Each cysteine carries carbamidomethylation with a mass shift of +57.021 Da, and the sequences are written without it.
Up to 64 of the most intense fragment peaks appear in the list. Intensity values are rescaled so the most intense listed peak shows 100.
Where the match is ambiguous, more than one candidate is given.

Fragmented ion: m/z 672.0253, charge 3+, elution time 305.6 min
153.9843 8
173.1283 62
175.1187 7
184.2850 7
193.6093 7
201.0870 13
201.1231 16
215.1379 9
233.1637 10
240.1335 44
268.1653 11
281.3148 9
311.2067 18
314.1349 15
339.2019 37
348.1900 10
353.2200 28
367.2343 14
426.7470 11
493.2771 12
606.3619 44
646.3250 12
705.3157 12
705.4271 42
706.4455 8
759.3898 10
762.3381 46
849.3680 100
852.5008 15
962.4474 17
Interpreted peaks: y1 (175.1187), y6 (705.3157), y7 (762.3381), y8 (849.3680), y9 (962.4474), b2 (201.1231), a2 (173.1283), PAA internal (240.1335), VPA internal (268.1653), VPAA internal (339.2019), FLS internal (348.1900), VPGI internal (367.2343), PAAVPG internal (493.2771)
Suggested sequence: TVPAAVPGIVFLSGGQSEER, probability 90%
PTMs: none | Formula: C89H144N24O29 | Explained intensity: 59% | Cleavages seen: 6 of 19 | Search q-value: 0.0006 | Neutral mass: 2013.054 Da | Stretches of unproven order: T1-V2, P3-F11, G15-E19

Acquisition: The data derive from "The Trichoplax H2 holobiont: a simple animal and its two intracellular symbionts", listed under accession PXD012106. Origin (species): Trichoplax sp. H2. Recorded for this sample: material: whole animals. The peptides come from proteins digested with trypsin. Mass spectrometer: Q Exactive. Fragmentation method: HCD.